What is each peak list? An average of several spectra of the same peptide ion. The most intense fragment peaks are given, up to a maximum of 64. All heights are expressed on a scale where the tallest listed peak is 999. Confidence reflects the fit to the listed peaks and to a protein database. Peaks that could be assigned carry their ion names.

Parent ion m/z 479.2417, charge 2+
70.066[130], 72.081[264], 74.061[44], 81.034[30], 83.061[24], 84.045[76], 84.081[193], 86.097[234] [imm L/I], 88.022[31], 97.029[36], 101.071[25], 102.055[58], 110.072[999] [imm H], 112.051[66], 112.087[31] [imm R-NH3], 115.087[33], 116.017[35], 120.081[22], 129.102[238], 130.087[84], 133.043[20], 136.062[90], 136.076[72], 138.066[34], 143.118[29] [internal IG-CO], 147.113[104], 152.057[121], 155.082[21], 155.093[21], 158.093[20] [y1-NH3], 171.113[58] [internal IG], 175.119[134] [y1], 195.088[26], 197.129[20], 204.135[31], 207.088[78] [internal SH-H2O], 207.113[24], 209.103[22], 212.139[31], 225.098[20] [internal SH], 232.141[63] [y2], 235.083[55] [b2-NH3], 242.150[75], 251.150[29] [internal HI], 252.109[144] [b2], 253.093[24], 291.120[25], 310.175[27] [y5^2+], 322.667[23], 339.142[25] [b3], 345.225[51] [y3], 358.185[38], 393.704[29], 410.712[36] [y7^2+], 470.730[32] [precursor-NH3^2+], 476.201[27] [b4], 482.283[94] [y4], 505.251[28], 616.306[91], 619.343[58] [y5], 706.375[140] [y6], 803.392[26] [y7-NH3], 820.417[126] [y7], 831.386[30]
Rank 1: HNSHHIGR
Posterior probability: 99%
PTMs: none | Molecular formula: C39H60N18O11 | Theoretical neutral mass: 956.4689 Da | Backbone bonds with an ion: 7 of 7 | Stretches of unproven order: none

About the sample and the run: Material from Escherichia coli was analysed. Fragmentation was carried out by HCD.